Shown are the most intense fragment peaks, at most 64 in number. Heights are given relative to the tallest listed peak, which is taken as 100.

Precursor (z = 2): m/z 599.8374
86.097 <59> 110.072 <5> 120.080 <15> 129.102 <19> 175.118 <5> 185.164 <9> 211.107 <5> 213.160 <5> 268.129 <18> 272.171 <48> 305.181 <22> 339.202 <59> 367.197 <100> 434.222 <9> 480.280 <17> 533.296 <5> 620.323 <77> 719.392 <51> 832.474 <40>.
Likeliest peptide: LN(-nh3)GVLVSVETGK (confidence 70%) / something else (confidence 30%)
Observed mass: 1197.660 Da
Marked peaks:
86.097: imm(L/I)
129.102: y1-H2O
185.164: internal VL-CO
211.107: b2
213.160: internal VL
268.129: b3
305.181: y3
339.202: a4
367.197: b4
434.222: y4
480.280: b5
533.296: y5
620.323: y6
719.392: y7
832.474: y8

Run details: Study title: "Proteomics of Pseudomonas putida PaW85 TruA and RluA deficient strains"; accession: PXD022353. Sample: Pseudomonas putida KT2440. Conditions of this sample: strain: PaW85 (KT2440 isogenic); material: whole cells; genotype: truA deletion; medium: M9 glucose + casamino acids; time: mid-log phase. The peptides come from proteins digested with trypsin. The peptides were measured on LTQ Orbitrap XL.